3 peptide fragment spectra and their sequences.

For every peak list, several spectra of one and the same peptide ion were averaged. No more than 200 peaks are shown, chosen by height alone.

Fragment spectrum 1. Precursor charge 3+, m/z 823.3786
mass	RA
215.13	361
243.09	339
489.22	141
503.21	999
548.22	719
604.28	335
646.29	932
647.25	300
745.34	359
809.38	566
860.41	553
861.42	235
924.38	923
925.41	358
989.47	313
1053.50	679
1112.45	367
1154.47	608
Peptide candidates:
- FDVWPYLETYTEDVSSEIM[Oxidation]K	0.90
Peak assignments: 548.22 = b4 | 809.38 = y7 | 924.38 = y8 | 925.41 = y8 M+1 | 1053.50 = y9 | 1154.47 = y10

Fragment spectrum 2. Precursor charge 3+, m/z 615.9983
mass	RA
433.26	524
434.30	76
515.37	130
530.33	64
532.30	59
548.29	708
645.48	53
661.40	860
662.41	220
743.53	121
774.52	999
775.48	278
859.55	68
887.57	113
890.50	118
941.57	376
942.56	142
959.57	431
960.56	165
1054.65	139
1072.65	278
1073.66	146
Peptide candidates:
- KVTVSLDDTIILDGGGDK	0.90
Peak assignments: 433.26 = y5 | 434.30 = y5 M+1 | 515.37 = b5 | 530.33 = y6-H2O | 548.29 = y6 | 661.40 = y7 | 662.41 = y7 M+1 | 743.53 = b7 | 774.52 = y8 | 775.48 = y8 M+1 | 859.55 = y17^2+ | 887.57 = y9 | 941.57 = b9-H2O | 942.56 = b9-H2O M+1 | 959.57 = b9 | 960.56 = b9 M+1 | 1054.65 = b10-H2O | 1072.65 = b10 | 1073.66 = b10 M+1

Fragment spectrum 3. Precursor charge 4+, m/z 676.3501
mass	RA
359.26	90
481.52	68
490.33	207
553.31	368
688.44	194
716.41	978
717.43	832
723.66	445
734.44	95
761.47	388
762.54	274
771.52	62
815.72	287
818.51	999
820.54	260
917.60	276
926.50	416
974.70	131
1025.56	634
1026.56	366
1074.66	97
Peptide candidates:
- HNDSVYPLVPGHEIAGVVTEVGADVK	0.90
Peak assignments: 553.31 = b5 | 688.44 = a6 | 716.41 = b6 | 717.43 = y7 | 723.66 = b13^2+ | 815.72 = b15^2+ | 818.51 = y8 | 917.60 = y9 | 926.50 = b8 | 1025.56 = b9 | 1026.56 = b9 M+1

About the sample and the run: Source organism: Zea mays. How were the ions fragmented? By HCD. Low-resolution MS/MS; allow 0.5 m/z on fragment masses.